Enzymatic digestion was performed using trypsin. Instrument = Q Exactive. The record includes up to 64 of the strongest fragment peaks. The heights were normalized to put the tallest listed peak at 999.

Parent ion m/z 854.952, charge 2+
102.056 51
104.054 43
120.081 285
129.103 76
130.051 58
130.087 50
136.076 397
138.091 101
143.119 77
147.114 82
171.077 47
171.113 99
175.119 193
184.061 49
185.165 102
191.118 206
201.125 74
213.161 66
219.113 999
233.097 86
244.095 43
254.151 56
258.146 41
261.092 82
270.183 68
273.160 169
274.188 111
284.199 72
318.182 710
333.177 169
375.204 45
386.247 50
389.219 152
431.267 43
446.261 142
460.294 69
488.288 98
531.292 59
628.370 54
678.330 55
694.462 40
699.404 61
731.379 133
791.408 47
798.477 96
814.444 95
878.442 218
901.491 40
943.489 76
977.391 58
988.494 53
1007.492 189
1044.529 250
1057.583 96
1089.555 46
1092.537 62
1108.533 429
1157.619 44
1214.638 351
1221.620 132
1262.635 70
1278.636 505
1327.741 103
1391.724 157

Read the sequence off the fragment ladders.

Since the precursor at m/z 854.952 has charge 2+, its neutral mass is 1707.889 Da.

For the y series, read from the C-terminus and start from water plus a proton (19.018):
y1 175.119: +156.101 = R
y2 274.188: +99.069 = V
y4 531.292: +257.104 = perhaps A + W, or E + Q (order unknown)
y5 678.330: +147.038 = M(+15.99)
y6 791.408: +113.078 = L/I
y7 878.442: +87.034 = S
y8 1007.492: +129.050 = E
y9 1108.533: +101.041 = T
y10 1221.620: +113.087 = L/I
y11 1278.636: +57.016 = G
y12 1391.724: +113.088 = L/I
From the last y ion to the intact peptide (MH+): 317.17 = a gap (residues unknown)

Starting from a proton (1.007), the b series reads from the N-terminus:
b2 219.113: +218.106 = perhaps A + F (order unknown)
b3 318.182: +99.069 = V
b4 431.267: +113.085 = L/I
b5 488.288: +57.021 = G

Partial sequence: <218.106>VLGLTESLM[Oxidation]<257.104>VR. Read L as L or I.

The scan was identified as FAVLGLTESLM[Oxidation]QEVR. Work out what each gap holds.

218.106 Da is FA, whose residues add up to 218.106.
257.104 Da is QE, whose residues add up to 257.101.
Total: 1707.887 Da calculated, 1707.889 Da from the precursor.

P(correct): 99%
Peak assignments: {"175.119": "y1", "274.188": "y2", "531.292": "y4", "678.330": "y5", "791.408": "y6", "878.442": "y7", "1007.492": "y8", "1108.533": "y9", "1221.620": "y10", "1278.636": "y11", "1391.724": "y12", "219.113": "b2", "318.182": "b3", "431.267": "b4", "488.288": "b5", "814.444": "y7-CH4SO", "943.489": "y8-CH4SO", "1044.529": "y9-CH4SO", "1157.619": "y10-CH4SO", "1214.638": "y11-CH4SO", "191.118": "a2", "460.294": "a5", "143.119": "int. AV-CO", "171.113": "int. AV", "185.165": "int. VL-CO", "201.125": "int. SL", "213.161": "int. VL", "270.183": "int. VLG", "284.199": "int. AVL", "102.056": "imm(E)", "104.054": "imm(M)", "120.081": "imm(F)"}